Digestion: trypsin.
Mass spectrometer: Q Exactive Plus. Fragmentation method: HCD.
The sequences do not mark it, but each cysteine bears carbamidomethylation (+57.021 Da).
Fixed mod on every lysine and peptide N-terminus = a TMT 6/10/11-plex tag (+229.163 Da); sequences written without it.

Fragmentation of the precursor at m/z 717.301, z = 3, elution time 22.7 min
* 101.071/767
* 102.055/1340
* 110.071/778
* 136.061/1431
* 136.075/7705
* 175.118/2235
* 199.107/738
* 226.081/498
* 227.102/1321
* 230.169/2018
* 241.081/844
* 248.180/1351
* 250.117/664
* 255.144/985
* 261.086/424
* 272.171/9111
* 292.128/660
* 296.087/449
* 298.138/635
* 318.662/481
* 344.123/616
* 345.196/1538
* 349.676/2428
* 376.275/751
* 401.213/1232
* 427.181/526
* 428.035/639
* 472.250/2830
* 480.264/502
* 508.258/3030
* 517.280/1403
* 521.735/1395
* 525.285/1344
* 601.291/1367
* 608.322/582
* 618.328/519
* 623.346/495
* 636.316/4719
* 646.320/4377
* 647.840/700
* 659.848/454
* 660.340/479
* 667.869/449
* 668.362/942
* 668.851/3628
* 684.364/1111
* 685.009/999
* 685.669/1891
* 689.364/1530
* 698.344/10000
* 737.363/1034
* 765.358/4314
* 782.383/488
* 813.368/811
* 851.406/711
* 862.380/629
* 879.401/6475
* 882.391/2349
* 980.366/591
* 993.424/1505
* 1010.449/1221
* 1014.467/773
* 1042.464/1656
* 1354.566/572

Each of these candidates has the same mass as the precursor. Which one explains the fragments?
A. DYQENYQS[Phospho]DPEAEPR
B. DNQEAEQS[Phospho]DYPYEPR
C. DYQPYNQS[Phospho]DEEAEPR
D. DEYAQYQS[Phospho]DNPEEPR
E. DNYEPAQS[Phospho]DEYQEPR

Final answer: A, DYQENYQS[Phospho]DPEAEPR.

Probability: 99%
Assignments:
698.344 y(6)
272.171 y(2)
136.075 immonium Y
879.401 b(5)
636.316 b(3)
765.358 b(4)
508.258 b(2)
472.250 y(4)
349.676 y(6) 2+
882.391 y(8)-H3PO4
175.118 y(1)
230.169 intact tag
1042.464 b(6)
345.196 b(1)
601.291 y(5)
102.055 immonium E
227.102 internal PE
401.213 y(3)
1010.449 y(9)-H3PO4
737.363 a(4)
255.144 y(2)-NH3
813.368 y(7)
1014.467 a(6)
101.071 immonium Q
199.107 internal PE-CO
851.406 a(5)
292.128 internal YQ
298.138 internal PEA
862.380 b(5)-NH3
980.366 y(8)
608.322 a(3)
1354.566 b(9)-H3PO4
427.181 internal PEAE
480.264 a(2)